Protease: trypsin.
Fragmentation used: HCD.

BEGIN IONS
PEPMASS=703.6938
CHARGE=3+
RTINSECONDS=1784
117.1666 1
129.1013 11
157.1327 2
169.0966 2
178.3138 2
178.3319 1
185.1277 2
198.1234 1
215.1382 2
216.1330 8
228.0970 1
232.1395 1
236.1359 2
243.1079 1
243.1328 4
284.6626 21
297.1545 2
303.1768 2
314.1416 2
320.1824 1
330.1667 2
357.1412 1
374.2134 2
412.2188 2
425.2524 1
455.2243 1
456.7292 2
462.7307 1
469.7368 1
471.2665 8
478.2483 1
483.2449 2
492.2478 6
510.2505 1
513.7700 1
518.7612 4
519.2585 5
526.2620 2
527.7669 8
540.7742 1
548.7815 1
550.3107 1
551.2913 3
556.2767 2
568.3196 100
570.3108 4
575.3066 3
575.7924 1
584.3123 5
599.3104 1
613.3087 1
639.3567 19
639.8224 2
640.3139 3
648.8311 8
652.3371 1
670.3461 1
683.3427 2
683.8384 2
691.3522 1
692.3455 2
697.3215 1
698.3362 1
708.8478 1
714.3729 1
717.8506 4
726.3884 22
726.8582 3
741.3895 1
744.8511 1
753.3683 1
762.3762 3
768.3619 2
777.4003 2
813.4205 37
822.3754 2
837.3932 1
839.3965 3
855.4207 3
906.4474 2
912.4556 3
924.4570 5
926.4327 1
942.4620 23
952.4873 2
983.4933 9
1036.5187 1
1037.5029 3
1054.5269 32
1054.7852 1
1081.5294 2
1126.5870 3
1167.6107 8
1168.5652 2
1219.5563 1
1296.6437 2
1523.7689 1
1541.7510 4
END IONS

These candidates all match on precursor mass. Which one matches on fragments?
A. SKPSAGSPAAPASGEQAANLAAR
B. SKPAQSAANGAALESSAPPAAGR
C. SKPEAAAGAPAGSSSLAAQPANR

B: SKPAQSAANGAALESSAPPAAGR. Number of matched b and y ions: 3 for A, 30 for B and 3 for C.

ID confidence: 99%
Assigned peaks:
- 157.1327: AL-CO internal
- 169.0966: PA internal
- 185.1277: AL internal
- 198.1234: b2-H2O
- 215.1382: LE-CO internal
- 216.1330: b2
- 232.1395: y2
- 236.1359: y5++
- 243.1079: ANG internal
- 243.1328: LE internal
- 284.6626: y6++
- 297.1545: PAQ internal
- 303.1768: y3
- 320.1824: y7++
- 330.1667: LES internal
- 374.2134: y4
- 425.2524: KPAQ internal
- 455.2243: PAQSA internal
- 456.7292: b10++
- 462.7307: y10-H2O++
- 471.2665: y5
- 483.2449: b11-H2O++
- 492.2478: b11++
- 518.7612: b12-H2O++
- 519.2585: b12-NH3++
- 526.2620: PAQSAA internal
- 527.7669: b12++
- 551.2913: y6-NH3
- 568.3196: y6
- 575.3066: b13-H2O++
- 575.7924: b13-NH3++
- 584.3123: b13++
- 599.3104: b6
- 639.3567: y7
- 639.8224: b14-H2O++
- 640.3139: b14-NH3++
- 648.8311: b14++
- 652.3371: b7-H2O
- 670.3461: b7
- 683.3427: b15-H2O++
- 683.8384: b15-NH3++
- 692.3455: b15++
- 726.3884: y8
- 726.8582: b16-H2O++
- 741.3895: b8
- 762.3762: b17-H2O++
- 813.4205: y9
- 855.4207: b9
- 912.4556: b10
- 924.4570: y10-H2O
- 942.4620: y10
- 983.4933: b11
- 1036.5187: b12-H2O
- 1037.5029: b12-NH3
- 1054.5269: b12
- 1126.5870: y12
- 1167.6107: b13
- 1296.6437: b14
- 1541.7510: b17